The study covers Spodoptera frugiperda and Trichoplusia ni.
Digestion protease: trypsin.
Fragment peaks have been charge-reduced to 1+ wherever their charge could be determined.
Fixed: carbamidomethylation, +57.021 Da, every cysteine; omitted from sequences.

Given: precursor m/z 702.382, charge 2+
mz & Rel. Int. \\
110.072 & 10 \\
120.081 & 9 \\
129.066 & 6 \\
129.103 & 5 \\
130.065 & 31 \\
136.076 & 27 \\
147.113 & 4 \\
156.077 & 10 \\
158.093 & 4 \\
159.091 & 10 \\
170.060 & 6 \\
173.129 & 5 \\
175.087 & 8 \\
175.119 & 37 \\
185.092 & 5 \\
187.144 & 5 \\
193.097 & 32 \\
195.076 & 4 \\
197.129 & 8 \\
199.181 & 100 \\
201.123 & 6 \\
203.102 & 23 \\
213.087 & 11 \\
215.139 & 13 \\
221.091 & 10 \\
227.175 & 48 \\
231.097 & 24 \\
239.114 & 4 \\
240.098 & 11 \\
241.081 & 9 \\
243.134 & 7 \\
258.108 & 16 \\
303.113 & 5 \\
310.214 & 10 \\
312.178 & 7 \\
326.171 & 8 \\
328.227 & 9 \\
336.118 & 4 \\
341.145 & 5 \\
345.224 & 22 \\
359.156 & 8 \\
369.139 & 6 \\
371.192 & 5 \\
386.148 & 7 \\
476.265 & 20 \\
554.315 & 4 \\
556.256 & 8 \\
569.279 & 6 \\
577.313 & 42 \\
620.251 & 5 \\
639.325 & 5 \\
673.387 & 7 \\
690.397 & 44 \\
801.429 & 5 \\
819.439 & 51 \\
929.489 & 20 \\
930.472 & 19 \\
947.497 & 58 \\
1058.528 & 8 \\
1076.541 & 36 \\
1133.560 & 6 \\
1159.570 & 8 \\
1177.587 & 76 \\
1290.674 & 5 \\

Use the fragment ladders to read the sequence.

With m/z 702.382 and charge 2+, the precursor has a neutral mass of 1402.749 Da.

y series (read from the C-terminus; start 19.018, water plus a proton):
y1 175.119: +156.101 = R
y3 345.224: +170.105 = a mass that would fit A + V, or G + L/I
y4 476.265: +131.041 = M
y5 577.313: +101.048 = T
y6 690.397: +113.084 = L/I
y7 819.439: +129.042 = E
y8 947.497: +128.058 = Q
y9 1076.541: +129.044 = E
y10 1177.587: +101.046 = T
y11 1290.674: +113.087 = L/I
Intact peptide (MH+) less the final y ion: 113.08 = L/I

b-ion ladder, read starting at the N-terminus, from a single proton (1.007):
b2 227.175: +226.168 = perhaps L/I + L/I
b3 328.227: +101.052 = T

Partial sequence: LLTEQELTM[170.105 Da]R. L is written for L/I.

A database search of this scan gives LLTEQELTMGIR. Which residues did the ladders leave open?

- GI: calculated 170.106, observed 170.105
Peptide mass: 1402.749 Da (calculated).

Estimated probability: 0.99
Ions assigned:
- y1-NH3, 158.09
- y1, 175.12
- internal-LT-CO, 187.14
- internal-LT-H2O, 197.13
- a2, 199.18
- internal-TE-CO, 203.10
- internal-TE-H2O, 213.09
- internal-LT, 215.14
- b2, 227.18
- internal-TE, 231.10
- internal-EQ-H2O, 240.10
- internal-EL, 243.13
- internal-EQ, 258.11
- b3-H2O, 310.21
- b3, 328.23
- internal-TEQ-H2O, 341.15
- y3, 345.22
- internal-TEQ, 359.16
- internal-QEL, 371.19
- y4, 476.27
- y5, 577.31
- y6, 690.40
- y7-H2O, 801.43
- y7, 819.44
- y8-H2O, 929.49
- y8-NH3, 930.47
- y8, 947.50
- y9-H2O, 1058.53
- y9, 1076.54
- y10-H2O, 1159.57
- y10, 1177.59
- y11, 1290.67